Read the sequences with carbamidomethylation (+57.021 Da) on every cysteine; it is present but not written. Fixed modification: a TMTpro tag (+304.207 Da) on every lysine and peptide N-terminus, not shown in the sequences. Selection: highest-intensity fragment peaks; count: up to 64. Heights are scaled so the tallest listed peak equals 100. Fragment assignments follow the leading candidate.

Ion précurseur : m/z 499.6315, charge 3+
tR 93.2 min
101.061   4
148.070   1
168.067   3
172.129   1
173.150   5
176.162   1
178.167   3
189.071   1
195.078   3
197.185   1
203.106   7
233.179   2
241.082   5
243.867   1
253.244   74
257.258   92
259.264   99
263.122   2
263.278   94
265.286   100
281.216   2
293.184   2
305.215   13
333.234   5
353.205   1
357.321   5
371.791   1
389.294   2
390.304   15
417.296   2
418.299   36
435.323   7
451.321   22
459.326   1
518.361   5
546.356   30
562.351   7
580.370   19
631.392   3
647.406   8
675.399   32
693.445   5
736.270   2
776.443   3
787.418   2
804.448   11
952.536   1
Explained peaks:
mz,ion
451.32,y1 +K
580.37,y2 +E
693.45,y3 +L
418.30,b1 +L
546.36,b2 +Q
675.40,b3 +E
804.45,b4 +E
562.35,y2-H2O
787.42,b4-NH3
390.30,a1
518.36,a2
647.41,a3
776.44,a4
305.22,whole tag
Best hit: LQEELEK
ID confidence: very likely
Also possible: none in contention
Calculated monoisotopic mass: 1495.8743 Da | Mass error: -1.1 ppm | Explained intensity: 28% | Bonds covered: 6 of 6 | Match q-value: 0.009 | Observed mass: 1495.873 Da | Residues whose order the peaks leave open: none

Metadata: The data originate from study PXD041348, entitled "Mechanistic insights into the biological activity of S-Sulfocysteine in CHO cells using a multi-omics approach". Sample source (organism): Cricetulus griseus. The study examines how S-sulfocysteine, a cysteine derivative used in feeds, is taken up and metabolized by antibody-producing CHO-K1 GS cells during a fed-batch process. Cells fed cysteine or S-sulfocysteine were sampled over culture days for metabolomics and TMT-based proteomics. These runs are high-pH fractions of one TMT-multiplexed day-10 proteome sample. Sample details: run type: fraction series; strain: CHO-K1 GS; material: cells; extract: tryptic peptides, high pH reversed-phase fraction; fraction: fraction 1. The digestion used trypsin. Run on timsTOF Pro.